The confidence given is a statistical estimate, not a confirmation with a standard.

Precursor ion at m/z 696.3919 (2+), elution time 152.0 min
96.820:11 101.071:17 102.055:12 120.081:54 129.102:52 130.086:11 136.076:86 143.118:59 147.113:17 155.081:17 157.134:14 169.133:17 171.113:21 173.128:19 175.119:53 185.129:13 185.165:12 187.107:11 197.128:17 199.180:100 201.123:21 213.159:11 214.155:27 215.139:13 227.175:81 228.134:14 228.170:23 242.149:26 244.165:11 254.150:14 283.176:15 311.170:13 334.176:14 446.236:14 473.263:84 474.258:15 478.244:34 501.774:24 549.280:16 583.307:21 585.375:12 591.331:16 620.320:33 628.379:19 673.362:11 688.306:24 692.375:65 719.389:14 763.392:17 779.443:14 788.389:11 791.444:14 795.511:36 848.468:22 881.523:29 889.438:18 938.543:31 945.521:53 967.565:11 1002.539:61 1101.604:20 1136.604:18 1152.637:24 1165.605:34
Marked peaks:
ion	m/z
y1+	175.119
y4+	478.244
y5+	591.331
y6+	692.375
y7+	791.444
y8+	848.468
y9+	945.521
y9++	473.263
y10+	1002.539
y10++	501.774
y11+	1165.605
y11++	583.307
b2+	227.175
y6-CH4SO+	628.379
y9-CH4SO+	881.523
y10-CH4SO+	938.543
y11-CH4SO+	1101.604
a2+	199.180
int. LG-CO	143.118
int. GP	155.081
int. LG	171.113
int. VT-CO	173.128
int. TL-H2O	197.128
int. VT	201.123
int. TL	215.139
int. PGV	254.150
int. GPGV	311.170
int. LYG	334.176
Imm-Y	136.076
Best hit: LLYGPGVTLGVM[Oxidation]R - confident, 99%
PTMs: oxidation on M12
Elemental formula: C63H106N16O17S
Calculated mass: 1390.7643 Da
Mass error: +3.6 ppm
Intensity explained: 62%
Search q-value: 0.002
Precursor neutral mass: 1390.769 Da
Termini: one end was not made by the enzyme
Order not shown by the fragments: G10-M12

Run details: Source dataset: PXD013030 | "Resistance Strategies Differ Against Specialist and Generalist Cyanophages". Conditions of this sample: organism: Synechococcus; treatment: uninfected. Cleavage enzyme: trypsin. Run on Q Exactive, fragmented with HCD.